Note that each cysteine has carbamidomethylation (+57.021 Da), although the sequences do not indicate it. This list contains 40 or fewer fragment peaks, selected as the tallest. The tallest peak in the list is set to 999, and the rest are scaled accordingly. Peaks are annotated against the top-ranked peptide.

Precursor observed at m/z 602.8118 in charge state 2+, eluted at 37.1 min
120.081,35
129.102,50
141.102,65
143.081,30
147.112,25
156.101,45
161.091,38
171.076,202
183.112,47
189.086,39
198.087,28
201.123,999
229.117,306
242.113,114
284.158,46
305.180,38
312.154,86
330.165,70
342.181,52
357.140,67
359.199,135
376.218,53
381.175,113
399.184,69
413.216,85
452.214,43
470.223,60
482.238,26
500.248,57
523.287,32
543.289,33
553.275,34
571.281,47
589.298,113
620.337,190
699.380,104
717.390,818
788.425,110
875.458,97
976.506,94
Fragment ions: 120.081 imm F, 129.102 y1-H2O, 147.112 y1, 161.091 int(TS-CO), 171.076 int(TS-H2O), 189.086 int(TS), 201.123 a2, 229.117 b2, 305.180 y3, 312.154 b3-H2O, 330.165 b3, 342.181 int(PPF), 359.199 y7²⁺, 376.218 y4, 399.184 b4-H2O, 413.216 int(APPF), 470.223 b5-H2O, 500.248 int(PPFAS), 523.287 y5, 571.281 int(PPFASA), 620.337 y6, 699.380 y7-H2O, 717.390 y7, 788.425 y8, 875.458 y9, 976.506 y10
Peptide matches:
1. N(deam)ITSAPPFASAK (secure)
Modifications: deamidation on N1
Molecular formula: C54H85N13O18
Precursor error: -3.7 ppm
Explained intensity: 83%
Bond coverage: 9 of 11
From protein: Nuclear pore complex protein Nup50 (NUP50, Q9UKX7)
Location: 93-104
Taxon: Homo sapiens
Order not shown by the fragments: N1-I2, S10-A11

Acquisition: The biological material was derived from Homo sapiens. Precursors were fragmented using HCD.